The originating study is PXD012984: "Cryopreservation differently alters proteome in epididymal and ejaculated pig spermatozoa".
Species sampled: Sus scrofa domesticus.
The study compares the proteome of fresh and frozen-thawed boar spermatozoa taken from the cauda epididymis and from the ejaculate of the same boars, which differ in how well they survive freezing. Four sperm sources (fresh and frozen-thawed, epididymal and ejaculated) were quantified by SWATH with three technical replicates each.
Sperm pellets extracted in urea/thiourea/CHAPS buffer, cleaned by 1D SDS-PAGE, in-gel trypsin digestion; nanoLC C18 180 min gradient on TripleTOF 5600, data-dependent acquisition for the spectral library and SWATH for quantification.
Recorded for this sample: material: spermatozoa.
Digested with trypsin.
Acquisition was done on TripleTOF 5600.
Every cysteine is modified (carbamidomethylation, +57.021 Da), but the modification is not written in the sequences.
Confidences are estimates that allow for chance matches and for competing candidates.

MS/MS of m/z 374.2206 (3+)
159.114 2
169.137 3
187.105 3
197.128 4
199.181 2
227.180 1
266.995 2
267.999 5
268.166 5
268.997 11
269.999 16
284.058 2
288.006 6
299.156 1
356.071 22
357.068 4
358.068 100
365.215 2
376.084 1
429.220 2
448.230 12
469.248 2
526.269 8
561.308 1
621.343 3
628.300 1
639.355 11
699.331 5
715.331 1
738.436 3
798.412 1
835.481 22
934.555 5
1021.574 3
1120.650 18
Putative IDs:
1. VSVPVIGGHAGK [confident]
Theoretical neutral mass: 1119.6400 Da
Error: -0.1 ppm
Share of listed intensity explained: 29%
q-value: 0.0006
Order taken from the database: G8-K12
Peak assignments: 159.114 a2, 187.105 b2, 268.166 b3-H2O, 365.215 b4-H2O, 469.248 y5, 526.269 y6, 639.355 y7, 738.436 y8, 835.481 y9, 934.555 y10, 1021.574 y11, 1120.650 p